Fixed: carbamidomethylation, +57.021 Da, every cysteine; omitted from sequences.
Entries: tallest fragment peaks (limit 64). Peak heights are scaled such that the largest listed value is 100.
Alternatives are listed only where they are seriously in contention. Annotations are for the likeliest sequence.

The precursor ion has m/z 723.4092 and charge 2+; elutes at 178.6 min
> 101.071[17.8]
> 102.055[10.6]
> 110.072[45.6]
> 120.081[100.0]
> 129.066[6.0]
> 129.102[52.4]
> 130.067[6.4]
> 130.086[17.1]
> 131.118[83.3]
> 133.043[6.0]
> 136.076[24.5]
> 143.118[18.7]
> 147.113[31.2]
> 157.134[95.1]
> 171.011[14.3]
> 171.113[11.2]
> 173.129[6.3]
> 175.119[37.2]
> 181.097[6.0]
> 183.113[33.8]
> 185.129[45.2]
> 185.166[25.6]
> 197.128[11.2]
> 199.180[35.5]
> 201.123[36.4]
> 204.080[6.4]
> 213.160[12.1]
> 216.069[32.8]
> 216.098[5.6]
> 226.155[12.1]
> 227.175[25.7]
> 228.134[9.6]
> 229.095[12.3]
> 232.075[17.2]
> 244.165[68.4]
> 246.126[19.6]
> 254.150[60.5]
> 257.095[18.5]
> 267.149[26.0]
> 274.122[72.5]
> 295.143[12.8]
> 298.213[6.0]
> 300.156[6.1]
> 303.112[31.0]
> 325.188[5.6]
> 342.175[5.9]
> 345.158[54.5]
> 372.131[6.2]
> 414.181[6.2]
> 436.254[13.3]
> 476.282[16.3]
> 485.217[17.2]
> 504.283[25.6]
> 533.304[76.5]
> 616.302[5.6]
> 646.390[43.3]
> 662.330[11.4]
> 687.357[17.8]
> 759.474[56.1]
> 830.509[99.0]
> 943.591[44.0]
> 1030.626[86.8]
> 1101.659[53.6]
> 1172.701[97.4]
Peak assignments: 175.12 is y1 +R, 476.28 is y4 +SLT, 533.30 is y5 +G, 646.39 is y6 +L, 759.47 is y7 +L, 830.51 is y8 +A, 943.59 is y9 +L, 1030.63 is y10 +S, 1101.66 is y11 +A, 1172.70 is y12 +A, 274.12 is b2 +LC, 345.16 is b3 +A, 687.36 is b7, 485.22 is b5-H2O, 246.13 is a2, 143.12 is int. LG-CO, 157.13 is int. LA-CO, 171.11 is int. LG, 173.13 is int. SL-CO, 183.11 is int. SL-H2O, 185.13 is int. LA, 199.18 is int. LL-CO, 201.12 is int. SL, 204.08 is int. CA-CO, 227.18 is int. LL, 232.08 is int. CA, 298.21 is int. LAL, 303.11 is int. CAA, 133.04 is immonium C(cam)
What it could be:
1. LCAASLALLGSLTR 99%
Mods: only the fixed ones
Elemental formula: C62H112N18O19S
Calculated mass: 1444.8072 Da
Matched intensity: 59%
Bond coverage: 10 of 13
Protein: Mitochondrial fission process protein 1 (A0A674HFF4)
Taxon: Taeniopygia guttata
Order taken from the database: L1-C2, S11-T13

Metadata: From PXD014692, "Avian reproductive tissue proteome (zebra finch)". This sample is of Taeniopygia guttata origin. Gonads dounced in RIPA buffer, 150 µg protein run on NuPAGE gel, 4 molecular-weight fractions per sample, in-gel trypsin digestion, StageTip desalting; EASY-nLC 1200 C18 215-min gradient, Q Exactive HF Top20 DDA, MaxQuant LFQ. Sample conditions: run type: fraction series; extract: RIPA buffer protein extract, SDS-PAGE in-gel tryptic digest. The peptides come from proteins digested with trypsin. Fragmented by HCD.